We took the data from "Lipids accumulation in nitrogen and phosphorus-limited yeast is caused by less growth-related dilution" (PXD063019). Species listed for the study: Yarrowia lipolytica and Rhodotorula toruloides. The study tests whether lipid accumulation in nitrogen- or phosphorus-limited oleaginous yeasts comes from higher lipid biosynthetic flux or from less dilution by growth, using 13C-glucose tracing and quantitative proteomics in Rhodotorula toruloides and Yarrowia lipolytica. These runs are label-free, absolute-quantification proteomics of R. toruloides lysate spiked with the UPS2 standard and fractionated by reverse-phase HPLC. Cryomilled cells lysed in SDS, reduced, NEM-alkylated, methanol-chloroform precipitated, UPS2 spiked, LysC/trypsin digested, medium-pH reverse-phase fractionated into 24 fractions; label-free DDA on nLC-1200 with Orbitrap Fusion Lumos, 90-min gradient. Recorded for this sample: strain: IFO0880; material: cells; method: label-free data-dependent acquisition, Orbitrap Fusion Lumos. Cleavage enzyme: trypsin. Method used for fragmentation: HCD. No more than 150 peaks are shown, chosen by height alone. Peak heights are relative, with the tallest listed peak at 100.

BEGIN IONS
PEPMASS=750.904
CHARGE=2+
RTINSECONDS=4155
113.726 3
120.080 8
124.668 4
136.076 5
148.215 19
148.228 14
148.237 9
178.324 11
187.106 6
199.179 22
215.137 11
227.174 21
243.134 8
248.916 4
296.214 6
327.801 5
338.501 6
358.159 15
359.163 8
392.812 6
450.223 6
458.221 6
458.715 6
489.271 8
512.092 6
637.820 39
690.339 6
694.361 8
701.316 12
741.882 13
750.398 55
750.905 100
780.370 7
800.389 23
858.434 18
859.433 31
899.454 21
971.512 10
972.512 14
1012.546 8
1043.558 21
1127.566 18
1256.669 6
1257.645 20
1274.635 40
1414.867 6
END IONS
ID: ILFDLVVNHTSDK - 99%
Modifications: none | Calculated monoisotopic mass: 1499.7984 Da | Intensity explained: 48% | Neutral mass: 1499.793 Da
Fragment annotation: parent(2+) at 750.905, y11 at 1274.635, y11(2+) at 637.820, y7 at 800.389, a2 at 199.179, y8 at 899.454, b2 at 227.174, y10 at 1127.566, y6 at 701.316, b4 at 489.271, immonium F at 120.080, y9 at 1012.546, y12(2+) at 694.361, y4 at 450.223